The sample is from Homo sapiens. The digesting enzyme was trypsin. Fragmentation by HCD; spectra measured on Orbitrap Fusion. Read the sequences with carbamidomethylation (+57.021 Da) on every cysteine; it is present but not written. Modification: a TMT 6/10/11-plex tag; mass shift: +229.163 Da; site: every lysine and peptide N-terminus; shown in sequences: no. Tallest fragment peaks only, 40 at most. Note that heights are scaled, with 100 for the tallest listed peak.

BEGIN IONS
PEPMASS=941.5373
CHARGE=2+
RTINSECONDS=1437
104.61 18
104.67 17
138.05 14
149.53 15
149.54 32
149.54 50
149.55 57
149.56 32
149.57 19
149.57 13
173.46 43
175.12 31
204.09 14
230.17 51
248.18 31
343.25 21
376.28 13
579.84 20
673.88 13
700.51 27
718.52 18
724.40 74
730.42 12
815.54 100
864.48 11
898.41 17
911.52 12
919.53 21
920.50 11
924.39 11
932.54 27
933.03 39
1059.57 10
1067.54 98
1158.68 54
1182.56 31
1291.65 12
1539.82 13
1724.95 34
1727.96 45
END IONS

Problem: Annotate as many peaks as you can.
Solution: 175.12 = y_1 | 724.40 = y_6 | 1067.54 = y_9 | 1182.56 = y_10 | 1539.82 = y_11 | 343.25 = b_1 | 700.51 = b_2 | 815.54 = b_3 | 1158.68 = b_6 | 579.84 = b_6²⁺ | 673.88 = b_8²⁺ | 730.42 = b_9²⁺ | 932.54 = parent-H2O²⁺ | 933.03 = parent-NH3²⁺ | 230.17 = intact tag

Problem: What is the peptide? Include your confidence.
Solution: IKN[Deamidated]EVDSTLTFR
P(correct): 0.99